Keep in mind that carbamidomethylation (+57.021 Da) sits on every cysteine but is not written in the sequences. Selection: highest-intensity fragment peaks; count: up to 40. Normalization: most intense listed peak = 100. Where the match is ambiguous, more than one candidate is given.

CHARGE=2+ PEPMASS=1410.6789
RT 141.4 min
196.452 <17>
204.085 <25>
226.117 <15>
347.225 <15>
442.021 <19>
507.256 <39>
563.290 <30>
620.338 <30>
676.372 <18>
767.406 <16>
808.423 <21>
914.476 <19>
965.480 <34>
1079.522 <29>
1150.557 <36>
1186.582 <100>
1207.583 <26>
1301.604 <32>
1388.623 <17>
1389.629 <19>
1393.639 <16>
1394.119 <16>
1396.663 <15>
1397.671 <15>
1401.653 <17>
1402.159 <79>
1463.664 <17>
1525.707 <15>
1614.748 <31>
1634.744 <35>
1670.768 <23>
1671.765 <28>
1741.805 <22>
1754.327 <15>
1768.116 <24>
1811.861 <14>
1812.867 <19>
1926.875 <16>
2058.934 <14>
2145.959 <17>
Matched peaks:
| m/z | ion |
|---|---|
| 347.225 | y3 |
| 507.256 | y4 |
| 620.338 | y5 |
| 767.406 | y6 |
| 914.476 | y7 |
| 1186.582 | y10 |
| 1301.604 | y11 |
| 1670.768 | y15 |
| 1741.805 | y16 |
| 1926.875 | y18 |
| 563.290 | b6 |
| 676.372 | b7 |
| 965.480 | b10 |
| 1079.522 | b11 |
| 1150.557 | b12 |
| 1207.583 | b13 |
| 1634.744 | b17 |
| 1401.653 | precursor-H2O++ |
| 1402.159 | precursor-NH3++ |
| 226.117 | AGP internal |
| 1671.765 | y15 13C |
Putative peptide: HTGPGILSMANAGPNTN(deam)GSQFFLCTVK
Match confidence: high, 98%
Modified residues: deamidation on N17
Calculated monoisotopic mass: 2819.3371 Da
Precursor error: +2.2 ppm
Bonds covered: 14 of 26
Residues whose order the peaks leave open: H1-I6, S8-M9, P14-T16, G18-Q20, T25-K27

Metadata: Source species: Sparus aurata. Digested with trypsin. MS instrument: Q Exactive.